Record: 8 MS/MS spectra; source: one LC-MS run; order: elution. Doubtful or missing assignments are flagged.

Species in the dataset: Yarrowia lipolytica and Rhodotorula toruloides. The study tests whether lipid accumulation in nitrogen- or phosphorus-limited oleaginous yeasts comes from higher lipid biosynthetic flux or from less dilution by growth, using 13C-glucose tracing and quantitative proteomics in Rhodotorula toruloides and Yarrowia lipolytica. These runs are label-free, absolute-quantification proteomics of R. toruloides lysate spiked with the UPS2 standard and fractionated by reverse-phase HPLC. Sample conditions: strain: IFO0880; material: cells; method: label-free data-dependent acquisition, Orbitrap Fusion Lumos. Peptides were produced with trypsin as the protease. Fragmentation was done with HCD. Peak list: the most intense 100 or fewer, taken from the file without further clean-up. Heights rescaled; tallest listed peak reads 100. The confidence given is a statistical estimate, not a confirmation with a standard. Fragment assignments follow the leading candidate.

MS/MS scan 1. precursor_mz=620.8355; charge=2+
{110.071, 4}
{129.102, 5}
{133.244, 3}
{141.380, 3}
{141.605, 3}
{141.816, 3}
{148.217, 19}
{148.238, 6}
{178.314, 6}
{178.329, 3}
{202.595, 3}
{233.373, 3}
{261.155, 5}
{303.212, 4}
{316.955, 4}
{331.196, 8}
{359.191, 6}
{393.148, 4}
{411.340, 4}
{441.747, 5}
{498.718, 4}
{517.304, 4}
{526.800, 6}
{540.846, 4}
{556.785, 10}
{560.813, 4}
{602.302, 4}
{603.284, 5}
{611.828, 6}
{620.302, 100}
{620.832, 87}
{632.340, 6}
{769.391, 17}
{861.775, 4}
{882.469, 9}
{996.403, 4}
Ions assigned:
- 110.071: imm. H
- 129.102: y1-H2O+
- 303.212: y2+
- 331.196: a4+
- 359.191: b4+
- 441.747: y7++
- 517.304: y4+
- 526.800: y9++
- 611.828: precursor-H2O++
- 620.832: precursor++
- 632.340: y5+
- 769.391: y6+
- 882.469: y7+
Putative peptide: TSGIIHDVDRK [99%]
Formula: C52H89N17O18 | Share of listed intensity explained: 45%

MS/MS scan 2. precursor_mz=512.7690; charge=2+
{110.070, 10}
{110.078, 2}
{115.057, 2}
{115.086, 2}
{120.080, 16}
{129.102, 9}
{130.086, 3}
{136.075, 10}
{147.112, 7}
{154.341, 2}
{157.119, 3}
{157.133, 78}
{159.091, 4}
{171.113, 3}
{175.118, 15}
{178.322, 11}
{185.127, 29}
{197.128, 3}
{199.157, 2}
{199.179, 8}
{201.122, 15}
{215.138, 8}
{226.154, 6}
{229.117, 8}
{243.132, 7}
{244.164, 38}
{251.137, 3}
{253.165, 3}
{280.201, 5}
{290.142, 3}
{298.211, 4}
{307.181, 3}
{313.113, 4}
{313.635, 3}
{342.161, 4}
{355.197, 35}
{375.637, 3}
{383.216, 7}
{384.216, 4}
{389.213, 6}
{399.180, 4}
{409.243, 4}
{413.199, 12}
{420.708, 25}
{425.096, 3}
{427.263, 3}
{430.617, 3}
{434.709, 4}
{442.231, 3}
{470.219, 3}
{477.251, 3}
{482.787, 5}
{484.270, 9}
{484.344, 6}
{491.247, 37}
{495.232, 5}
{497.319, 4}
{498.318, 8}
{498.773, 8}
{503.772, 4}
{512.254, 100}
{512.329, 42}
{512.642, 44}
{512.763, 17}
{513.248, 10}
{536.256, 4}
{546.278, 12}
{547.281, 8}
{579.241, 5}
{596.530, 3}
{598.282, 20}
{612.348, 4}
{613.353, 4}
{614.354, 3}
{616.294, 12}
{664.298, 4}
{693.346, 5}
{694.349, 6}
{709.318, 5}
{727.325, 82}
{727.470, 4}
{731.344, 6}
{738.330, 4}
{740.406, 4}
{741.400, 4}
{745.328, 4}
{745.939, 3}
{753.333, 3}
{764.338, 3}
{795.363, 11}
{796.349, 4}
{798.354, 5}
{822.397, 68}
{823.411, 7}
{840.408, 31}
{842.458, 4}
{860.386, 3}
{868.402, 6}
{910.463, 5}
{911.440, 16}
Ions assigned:
- 129.102: y1-H2O+
- 130.086: y1-NH3+
- 147.112: y1+
- 157.133: a2+
- 185.127: b2+
- 215.138: int IE-CO
- 226.154: y2-H2O+
- 243.132: int IE
- 244.164: y2+
- 280.201: b3-H2O+
- 298.211: b3+
- 355.197: y3+
- 409.243: b4-H2O+
- 420.708: y8++
- 470.219: y4+
- 477.251: y9++
- 484.270: b5+
- 598.282: y6+
- 709.318: y7-H2O+
- 727.325: y7+
- 822.397: y8-H2O+
- 840.408: y8+
Putative peptide: AIIEGADE(-h2o)PK [55%]; or AIIEGAD(-h2o)EPK [25%]; or AIIE(-h2o)GADEPK [5%]

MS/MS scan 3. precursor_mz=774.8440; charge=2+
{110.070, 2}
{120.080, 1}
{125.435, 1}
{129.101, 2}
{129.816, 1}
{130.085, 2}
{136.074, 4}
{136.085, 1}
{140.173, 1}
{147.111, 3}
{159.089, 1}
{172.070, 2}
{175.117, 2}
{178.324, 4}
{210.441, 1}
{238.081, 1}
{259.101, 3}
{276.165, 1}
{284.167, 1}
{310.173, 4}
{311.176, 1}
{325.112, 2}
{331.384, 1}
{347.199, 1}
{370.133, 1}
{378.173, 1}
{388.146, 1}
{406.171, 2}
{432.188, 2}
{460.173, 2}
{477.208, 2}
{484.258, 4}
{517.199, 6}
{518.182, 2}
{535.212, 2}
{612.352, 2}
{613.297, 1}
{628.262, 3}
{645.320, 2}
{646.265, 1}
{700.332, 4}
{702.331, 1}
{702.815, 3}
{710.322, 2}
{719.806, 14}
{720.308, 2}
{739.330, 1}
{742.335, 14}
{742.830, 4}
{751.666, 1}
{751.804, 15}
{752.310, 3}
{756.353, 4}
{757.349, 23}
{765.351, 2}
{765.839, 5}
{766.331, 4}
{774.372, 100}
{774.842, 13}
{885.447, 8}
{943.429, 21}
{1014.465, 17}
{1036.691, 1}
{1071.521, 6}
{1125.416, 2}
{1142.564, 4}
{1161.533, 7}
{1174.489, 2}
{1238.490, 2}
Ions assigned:
- 110.070: imm. H
- 120.080: imm. F
- 159.089: imm. W
- 172.070: int GN
- 175.117: y1+
- 259.101: int SGN
- 276.165: y2+
- 347.199: y3+
- 370.133: b4-H2O+
- 388.146: b4+
- 406.171: int SGNF
- 484.258: y4+
- 517.199: b5-H2O+
- 518.182: b5-NH3+
- 535.212: b5+
- 613.297: y5+
- 628.262: b12-H2O++
- 700.332: y6+
- 710.322: y13++
- 739.330: y7-H2O+
- 757.349: y7+
- 765.839: precursor-H2O++
- 766.331: precursor-NH3++
- 774.842: precursor++
- 943.429: y8+
- 1014.465: y9+
- 1161.533: y10+
Putative peptide: ESGNFAWGSEHATR [99%]
Formula: C66H93N21O23 | Share of listed intensity explained: 36%

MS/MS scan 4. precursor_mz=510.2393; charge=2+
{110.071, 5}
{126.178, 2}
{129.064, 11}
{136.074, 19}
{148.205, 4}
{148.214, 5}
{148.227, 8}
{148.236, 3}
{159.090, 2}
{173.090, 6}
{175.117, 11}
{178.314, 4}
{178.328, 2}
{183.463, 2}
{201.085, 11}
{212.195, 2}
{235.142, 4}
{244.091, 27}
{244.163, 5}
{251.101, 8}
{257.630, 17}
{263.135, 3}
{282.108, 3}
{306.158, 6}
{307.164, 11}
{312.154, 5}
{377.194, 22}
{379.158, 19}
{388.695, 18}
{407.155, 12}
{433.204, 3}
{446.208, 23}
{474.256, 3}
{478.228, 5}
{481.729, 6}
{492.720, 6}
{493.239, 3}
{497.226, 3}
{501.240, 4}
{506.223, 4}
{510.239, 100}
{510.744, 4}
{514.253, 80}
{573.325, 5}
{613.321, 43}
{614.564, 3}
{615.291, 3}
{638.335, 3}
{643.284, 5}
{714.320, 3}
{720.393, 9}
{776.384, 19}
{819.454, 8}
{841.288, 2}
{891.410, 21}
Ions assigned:
- 110.071: imm. H
- 129.064: b2+
- 136.074: imm. Y
- 175.117: y1+
- 244.091: b3+
- 257.630: y4++
- 306.158: y2+
- 307.164: y5++
- 377.194: y3+
- 379.158: a4+
- 388.695: y6++
- 407.155: b4+
- 446.208: y7++
- 478.228: a5+
- 481.729: y8++
- 497.226: y4-NH3+
- 506.223: b5+
- 510.239: precursor++
- 510.744: precursor++ isotope
- 514.253: y4+
- 613.321: y5+
- 643.284: b6+
- 714.320: b7+
- 776.384: y6+
- 891.410: y7+
Putative peptide: GADYVHAMR [99%]
Formula: C43H66N14O13S | Share of listed intensity explained: 79%

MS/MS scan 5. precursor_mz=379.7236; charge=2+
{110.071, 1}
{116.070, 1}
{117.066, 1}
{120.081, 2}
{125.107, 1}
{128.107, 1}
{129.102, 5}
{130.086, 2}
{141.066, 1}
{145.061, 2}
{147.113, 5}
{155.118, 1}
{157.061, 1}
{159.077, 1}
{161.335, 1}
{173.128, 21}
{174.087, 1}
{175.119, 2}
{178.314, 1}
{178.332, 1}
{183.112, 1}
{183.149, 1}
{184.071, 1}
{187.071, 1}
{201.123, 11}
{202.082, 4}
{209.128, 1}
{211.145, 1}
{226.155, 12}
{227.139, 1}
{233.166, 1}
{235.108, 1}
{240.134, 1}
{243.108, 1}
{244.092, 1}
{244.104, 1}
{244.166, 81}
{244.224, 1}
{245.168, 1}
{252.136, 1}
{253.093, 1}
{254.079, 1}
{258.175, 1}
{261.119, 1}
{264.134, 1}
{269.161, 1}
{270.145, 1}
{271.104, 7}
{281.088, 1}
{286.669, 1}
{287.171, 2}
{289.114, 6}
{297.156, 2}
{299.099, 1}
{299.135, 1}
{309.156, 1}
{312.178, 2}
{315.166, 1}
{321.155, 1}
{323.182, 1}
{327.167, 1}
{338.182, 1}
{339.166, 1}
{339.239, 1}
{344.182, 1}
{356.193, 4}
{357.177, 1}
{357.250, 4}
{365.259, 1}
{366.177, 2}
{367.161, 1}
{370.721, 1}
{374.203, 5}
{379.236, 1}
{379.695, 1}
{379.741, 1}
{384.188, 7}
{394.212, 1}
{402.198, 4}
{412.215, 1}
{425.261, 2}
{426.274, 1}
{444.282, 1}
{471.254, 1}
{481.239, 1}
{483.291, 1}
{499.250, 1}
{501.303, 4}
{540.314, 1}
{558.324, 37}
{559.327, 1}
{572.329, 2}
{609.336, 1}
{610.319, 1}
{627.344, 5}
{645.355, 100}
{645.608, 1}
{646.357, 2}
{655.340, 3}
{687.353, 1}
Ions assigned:
- 117.066: int SG-CO
- 129.102: y1-H2O+
- 130.086: y1-NH3+
- 145.061: int SG
- 147.113: y1+
- 173.128: a2+
- 183.112: b2-H2O+
- 183.149: int LP-CO
- 184.071: int SGG-H2O
- 201.123: b2+
- 202.082: int SGG
- 211.145: int LP
- 226.155: y2-H2O+
- 227.139: y2-NH3+
- 240.134: b3-H2O+
- 244.166: y2+
- 245.168: y2+ isotope
- 287.171: a4+
- 289.114: int SGGS
- 297.156: b4-H2O+
- 315.166: b4+
- 323.182: y7++
- 339.239: y3-H2O+
- 357.250: y3+
- 370.721: precursor-H2O++
- 374.203: a5+
- 384.188: b5-H2O+
- 402.198: b5+
- 426.274: y4-H2O+
- 444.282: y4+
- 483.291: y5-H2O+
- 501.303: y5+
- 540.314: y6-H2O+
- 558.324: y6+
- 559.327: y6+ isotope
- 627.344: y7-H2O+
- 645.355: y7+
- 646.357: y7+ isotope
Putative peptide: ISGGSLPK [99%]
Formula: C33H59N9O11 | Share of listed intensity explained: 85%

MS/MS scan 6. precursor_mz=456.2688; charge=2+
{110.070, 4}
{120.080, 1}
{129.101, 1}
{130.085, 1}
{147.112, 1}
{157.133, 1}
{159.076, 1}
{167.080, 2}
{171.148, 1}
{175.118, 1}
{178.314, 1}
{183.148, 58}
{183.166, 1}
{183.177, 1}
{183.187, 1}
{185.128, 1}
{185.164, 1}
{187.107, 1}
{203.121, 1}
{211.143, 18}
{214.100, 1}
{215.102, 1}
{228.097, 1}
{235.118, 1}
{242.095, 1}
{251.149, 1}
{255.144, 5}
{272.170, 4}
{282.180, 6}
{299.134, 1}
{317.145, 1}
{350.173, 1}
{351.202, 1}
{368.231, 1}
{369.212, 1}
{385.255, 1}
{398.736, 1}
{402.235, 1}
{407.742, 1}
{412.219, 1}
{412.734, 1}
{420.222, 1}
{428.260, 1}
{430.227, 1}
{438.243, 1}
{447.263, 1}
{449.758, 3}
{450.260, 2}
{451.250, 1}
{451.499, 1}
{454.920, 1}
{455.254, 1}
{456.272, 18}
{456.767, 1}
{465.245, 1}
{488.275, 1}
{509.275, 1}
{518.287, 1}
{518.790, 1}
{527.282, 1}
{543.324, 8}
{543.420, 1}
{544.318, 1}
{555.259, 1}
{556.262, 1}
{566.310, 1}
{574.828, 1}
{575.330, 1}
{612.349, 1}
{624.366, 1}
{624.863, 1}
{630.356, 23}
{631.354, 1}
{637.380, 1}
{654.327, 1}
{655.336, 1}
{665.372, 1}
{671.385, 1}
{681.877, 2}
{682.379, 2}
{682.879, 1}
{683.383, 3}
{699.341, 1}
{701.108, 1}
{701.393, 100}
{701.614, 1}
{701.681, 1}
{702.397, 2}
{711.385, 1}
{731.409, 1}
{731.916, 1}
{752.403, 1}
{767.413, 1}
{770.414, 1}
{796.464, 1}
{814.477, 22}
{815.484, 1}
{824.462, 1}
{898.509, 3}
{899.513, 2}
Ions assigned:
- 157.133: int IA-CO
- 159.076: int AS
- 175.118: y1+
- 183.148: a2+
- 185.128: int IA
- 211.143: b2+
- 255.144: y2-NH3+
- 272.170: y2+
- 282.180: b3+
- 317.145: int ASSA
- 351.202: y7++
- 368.231: y3-NH3+
- 369.212: b4+
- 385.255: y3+
- 398.736: y8-H2O++
- 407.742: y8++
- 447.263: precursor-H2O++
- 509.275: b6-H2O+
- 527.282: b6+
- 543.324: y5+
- 612.349: y6-H2O+
- 630.356: y6+
- 631.354: y6+ isotope
- 683.383: y7-H2O+
- 701.393: y7+
- 702.397: y7+ isotope
- 796.464: y8-H2O+
- 814.477: y8+
- 815.484: y8+ isotope
Putative peptide: PIASSALPR [99%]
Formula: C40H70N12O12 | Share of listed intensity explained: 78%

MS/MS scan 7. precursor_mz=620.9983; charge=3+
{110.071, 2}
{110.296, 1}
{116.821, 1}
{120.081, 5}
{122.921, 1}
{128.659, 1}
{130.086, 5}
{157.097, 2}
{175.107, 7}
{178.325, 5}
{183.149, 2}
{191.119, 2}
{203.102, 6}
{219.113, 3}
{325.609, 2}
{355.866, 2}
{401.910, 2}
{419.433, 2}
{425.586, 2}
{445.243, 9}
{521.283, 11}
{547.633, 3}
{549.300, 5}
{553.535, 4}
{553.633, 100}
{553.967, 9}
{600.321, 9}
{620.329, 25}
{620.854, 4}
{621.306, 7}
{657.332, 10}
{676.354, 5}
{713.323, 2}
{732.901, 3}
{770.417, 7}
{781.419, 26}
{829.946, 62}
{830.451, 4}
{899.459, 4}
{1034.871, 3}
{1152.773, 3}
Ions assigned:
- 110.071: imm. H
- 175.107: a2+
- 203.102: b2+
- 521.283: y13+++
- 553.633: y14+++
- 553.967: y14+++ isotope
- 657.332: y5+
- 676.354: y11++
- 732.901: y12++
- 770.417: y6+
- 781.419: y13++
- 829.946: y14++
- 830.451: y14++ isotope
- 899.459: y7+
Putative peptide: TTPPILTTHELSEIH(ox)R [35%]

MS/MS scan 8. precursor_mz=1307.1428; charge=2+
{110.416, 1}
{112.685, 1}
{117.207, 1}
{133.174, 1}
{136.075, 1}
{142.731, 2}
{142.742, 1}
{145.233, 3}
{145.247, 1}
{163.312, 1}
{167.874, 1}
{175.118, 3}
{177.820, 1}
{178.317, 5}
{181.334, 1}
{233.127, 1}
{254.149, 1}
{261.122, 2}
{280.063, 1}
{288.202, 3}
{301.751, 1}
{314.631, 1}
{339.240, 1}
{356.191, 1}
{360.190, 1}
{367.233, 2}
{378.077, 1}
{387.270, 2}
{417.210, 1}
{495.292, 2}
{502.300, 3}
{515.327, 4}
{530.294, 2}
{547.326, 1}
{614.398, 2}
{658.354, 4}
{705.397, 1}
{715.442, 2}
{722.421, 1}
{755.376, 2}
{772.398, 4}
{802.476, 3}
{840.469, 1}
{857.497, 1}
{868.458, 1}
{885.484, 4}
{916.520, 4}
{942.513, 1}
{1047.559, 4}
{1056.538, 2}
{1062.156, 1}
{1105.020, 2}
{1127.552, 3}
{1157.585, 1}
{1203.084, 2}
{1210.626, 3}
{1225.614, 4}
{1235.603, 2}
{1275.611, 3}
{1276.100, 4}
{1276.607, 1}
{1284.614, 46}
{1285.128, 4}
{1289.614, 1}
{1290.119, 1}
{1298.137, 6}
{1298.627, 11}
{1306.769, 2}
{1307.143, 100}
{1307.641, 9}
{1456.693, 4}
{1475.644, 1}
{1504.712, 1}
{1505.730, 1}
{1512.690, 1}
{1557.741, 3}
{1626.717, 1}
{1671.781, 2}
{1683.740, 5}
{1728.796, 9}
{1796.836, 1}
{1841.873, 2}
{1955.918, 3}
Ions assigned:
- 136.075: imm. Y
- 175.118: y1+
- 233.127: a2+
- 254.149: int PVG
- 261.122: b2+
- 288.202: y2+
- 356.191: int LQN
- 360.190: b3+
- 367.233: int PVGL
- 387.270: y3+
- 417.210: b4+
- 495.292: int PVGLQ
- 502.300: a5+
- 515.327: y4+
- 530.294: b5+
- 614.398: y5+
- 658.354: b6+
- 715.442: y6+
- 755.376: b7-NH3+
- 772.398: b7+
- 802.476: y7+
- 868.458: b8-NH3+
- 885.484: b8+
- 916.520: y8+
- 942.513: b9+
- 1056.538: b10+
- 1157.585: b11+
Putative peptide: YPVGLQNLGNTC(nem)YM(ox)NSTVQVLR isolated at M+2 [99%]
Formula: C113H179N31O36S2 | Share of listed intensity explained: 18%